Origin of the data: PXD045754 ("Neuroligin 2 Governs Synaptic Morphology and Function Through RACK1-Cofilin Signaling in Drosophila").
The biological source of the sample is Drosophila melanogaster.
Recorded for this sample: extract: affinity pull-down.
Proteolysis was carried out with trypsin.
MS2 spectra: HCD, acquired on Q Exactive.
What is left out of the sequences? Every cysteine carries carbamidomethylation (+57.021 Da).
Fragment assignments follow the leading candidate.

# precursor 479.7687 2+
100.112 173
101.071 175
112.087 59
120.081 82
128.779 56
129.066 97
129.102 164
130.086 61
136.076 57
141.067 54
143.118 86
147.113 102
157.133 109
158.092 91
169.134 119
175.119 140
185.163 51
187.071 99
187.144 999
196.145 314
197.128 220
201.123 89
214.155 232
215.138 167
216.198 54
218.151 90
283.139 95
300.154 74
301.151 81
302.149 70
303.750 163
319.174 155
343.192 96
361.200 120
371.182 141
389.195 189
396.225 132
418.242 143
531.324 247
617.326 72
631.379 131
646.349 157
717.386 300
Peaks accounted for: 175.119 [y_1 +R], 319.174 [y_3 +SG], 418.242 [y_4 +V], 531.324 [y_5 +L], 646.349 [y_6 +D], 717.386 [y_7 +A], 158.092 [y_1-NH3], 302.149 [y_3-NH3], 101.071 [a_1], 214.155 [a_2], 300.154 [internal IAD], 112.087 [imm(R-NH3)]
Best match: QIADLVSGR [confident, 99%]
Mods: none
Chemical formula: C40H71N13O14
Explained intensity: 29%
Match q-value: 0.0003
Protein match: Synapsin (Syn, Q24546)
Protein positions: 427-435
Species: Drosophila melanogaster
Measured neutral mass: 957.523 Da
Order not shown by the fragments: Q1-I2, S7-G8